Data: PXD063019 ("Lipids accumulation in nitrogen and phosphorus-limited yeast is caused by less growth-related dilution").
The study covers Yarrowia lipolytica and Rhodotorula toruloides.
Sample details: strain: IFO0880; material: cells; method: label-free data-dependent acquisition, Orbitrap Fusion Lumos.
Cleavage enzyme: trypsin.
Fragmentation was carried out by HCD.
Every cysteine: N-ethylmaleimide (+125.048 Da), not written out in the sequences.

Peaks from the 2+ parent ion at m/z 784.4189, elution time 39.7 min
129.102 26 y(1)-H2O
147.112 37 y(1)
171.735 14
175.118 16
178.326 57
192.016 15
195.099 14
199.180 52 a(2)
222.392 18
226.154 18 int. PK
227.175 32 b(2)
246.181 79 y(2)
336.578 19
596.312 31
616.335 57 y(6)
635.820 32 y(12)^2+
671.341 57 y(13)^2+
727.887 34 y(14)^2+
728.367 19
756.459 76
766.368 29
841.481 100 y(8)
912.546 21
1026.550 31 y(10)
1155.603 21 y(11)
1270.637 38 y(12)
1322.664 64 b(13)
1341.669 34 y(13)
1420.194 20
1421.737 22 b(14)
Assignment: LLADENAPKPTGDVK
Posterior probability: 99%
Other contenders: n/a
Molecular formula: C68H114N18O24 | Calculated mass: 1566.8253 Da | Intensity explained: 68% | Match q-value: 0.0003 | Measured neutral mass: 1566.823 Da | Cleavage: one end was not made by the enzyme | Residues whose order the peaks leave open: N6-A7, P8-K9, P10-D13